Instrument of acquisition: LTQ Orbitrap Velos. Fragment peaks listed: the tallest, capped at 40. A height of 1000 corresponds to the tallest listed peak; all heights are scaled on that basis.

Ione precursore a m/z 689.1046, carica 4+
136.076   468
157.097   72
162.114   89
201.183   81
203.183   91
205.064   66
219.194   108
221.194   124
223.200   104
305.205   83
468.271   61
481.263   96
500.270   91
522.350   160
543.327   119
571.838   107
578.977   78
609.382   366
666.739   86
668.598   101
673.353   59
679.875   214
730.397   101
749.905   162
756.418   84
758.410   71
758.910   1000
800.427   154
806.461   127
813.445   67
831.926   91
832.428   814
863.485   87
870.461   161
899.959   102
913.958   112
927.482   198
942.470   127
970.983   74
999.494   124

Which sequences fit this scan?
(+304.21)-YK(+304.21)NAGSETGM(+15.99)YGGGM(+15.99)SK(+304.21)A, probability 99%

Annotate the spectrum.
y2 522.35
y3 609.38
y4 756.42
y5 813.45
y6 870.46
y7 927.48
b1 468.27
b4^2 543.33
b5^2 571.84
b7^2 679.88
b8^2 730.40
b9^2 758.91
b10^2 832.43
b11^2 913.96
b12^2 942.47
b13^2 970.98
b14^2 999.49
y6-CH4SO 806.46
y7-CH4SO 863.49
b9-H2O^2 749.91
GM(+15.99) internal 205.06
imm Y 136.08

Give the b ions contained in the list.
b1, b4, b5, b7, b8, b9, b10, b11, b12, b13 and b14.

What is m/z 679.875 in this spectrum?
It is b7^2 at m/z 679.875: the first 7 residues (YKNAGSE), charge 2+.